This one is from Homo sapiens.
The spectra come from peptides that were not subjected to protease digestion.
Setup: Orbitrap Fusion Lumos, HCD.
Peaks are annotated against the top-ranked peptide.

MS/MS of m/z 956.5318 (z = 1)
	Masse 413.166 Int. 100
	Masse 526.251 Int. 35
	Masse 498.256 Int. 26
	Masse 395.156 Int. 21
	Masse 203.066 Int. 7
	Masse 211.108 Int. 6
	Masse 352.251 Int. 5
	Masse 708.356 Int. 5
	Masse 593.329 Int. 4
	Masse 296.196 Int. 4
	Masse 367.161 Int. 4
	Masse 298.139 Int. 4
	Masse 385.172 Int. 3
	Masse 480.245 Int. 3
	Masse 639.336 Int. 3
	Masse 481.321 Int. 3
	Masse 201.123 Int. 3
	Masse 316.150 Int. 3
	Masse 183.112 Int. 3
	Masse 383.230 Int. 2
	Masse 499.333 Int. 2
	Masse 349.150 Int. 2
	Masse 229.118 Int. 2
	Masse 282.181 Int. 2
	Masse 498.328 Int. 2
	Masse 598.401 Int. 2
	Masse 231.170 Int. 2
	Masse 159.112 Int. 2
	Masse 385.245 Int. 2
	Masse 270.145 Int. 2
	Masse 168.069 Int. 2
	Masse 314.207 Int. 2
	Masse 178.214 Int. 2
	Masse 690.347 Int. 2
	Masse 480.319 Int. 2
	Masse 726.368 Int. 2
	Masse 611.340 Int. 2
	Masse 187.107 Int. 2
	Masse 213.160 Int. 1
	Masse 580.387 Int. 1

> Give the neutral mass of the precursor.
The neutral mass is 955.525 Da, from (m/z − 1.00728) × 1.

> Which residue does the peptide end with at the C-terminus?
L/I (leucine or isoleucine).

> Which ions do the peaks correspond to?
231.170,y2 +VL
211.108,b2 +[-17.0265]-QV
298.139,b3 +S
413.166,b4 +D
526.251,b5 +L
639.336,b6 +I
726.368,b7 +S
213.160,y2-H2O
395.156,b4-H2O
708.356,b7-H2O
183.112,a2
270.145,a3
385.172,a4
498.256,a5
611.340,a6
159.112,int VS-CO
187.107,int VS
201.123,int IS
203.066,int SD
229.118,int DL
296.196,int LIS-H2O
314.207,int LIS
316.150,int SDL

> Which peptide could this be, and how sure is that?
[-17.0265]-QVSDLISVL - 0.99